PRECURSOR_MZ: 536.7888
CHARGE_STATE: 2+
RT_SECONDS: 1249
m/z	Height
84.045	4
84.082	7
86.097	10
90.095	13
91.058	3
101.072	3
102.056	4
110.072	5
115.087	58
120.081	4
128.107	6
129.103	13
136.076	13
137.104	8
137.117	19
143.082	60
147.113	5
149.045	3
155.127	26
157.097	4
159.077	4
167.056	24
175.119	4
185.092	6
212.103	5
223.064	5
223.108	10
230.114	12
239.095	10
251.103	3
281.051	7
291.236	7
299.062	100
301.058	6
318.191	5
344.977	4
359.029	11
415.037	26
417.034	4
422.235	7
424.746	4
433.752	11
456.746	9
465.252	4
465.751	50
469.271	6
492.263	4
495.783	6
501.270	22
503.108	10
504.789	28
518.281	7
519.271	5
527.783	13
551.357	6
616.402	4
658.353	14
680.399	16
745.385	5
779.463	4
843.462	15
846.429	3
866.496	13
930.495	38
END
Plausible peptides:
- AASYEM[+15.9949]LK[+8.0142]K[+8.0142] (99%)
Modified residues: oxidation on M6, a heavy SILAC label on K8 and a heavy SILAC label on K9; Error: +2.3 ppm; Explained intensity: 58%; Backbone bonds with an ion: 7 of 8; Protein: RE66761p (Tom70, Q8MT29); Position in protein: 136-144; Neutral mass: 1071.563 Da
Ions assigned: imm(E-H2O) at 84.045, imm(L/I) at 86.097, imm(E) at 102.056, a2 at 115.087, imm(Y) at 136.076, y1-H2O at 137.117, b2 at 143.082, y1 at 155.127, internal AS at 159.077, b3-H2O at 212.103, internal SY-CO at 223.108, b3 at 230.114, internal SY at 251.103, y2 at 291.236, y6^2 at 422.235, y7-CH4SO^2 at 433.752, y7-H2O^2 at 456.746, y7^2 at 465.751, y8-CH4SO^2 at 469.271, y8-H2O^2 at 492.263, y8^2 at 501.270, parent-CH4SO^2 at 504.789, parent-H2O^2 at 527.783, y4 at 551.357, y5-CH4SO at 616.402, y5 at 680.399, y6-CH4SO at 779.463, y6 at 843.462, y7-CH4SO at 866.496, y7 at 930.495

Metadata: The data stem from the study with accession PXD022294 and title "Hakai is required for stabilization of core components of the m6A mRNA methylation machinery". The specimen is from Drosophila melanogaster. The sample: strain: S2R+; material: cells; silac mix: Hakai knockdown (heavy) vs lacZ control knockdown (light), forward. The digest was prepared with trypsin. Setup: Q Exactive Plus, HCD.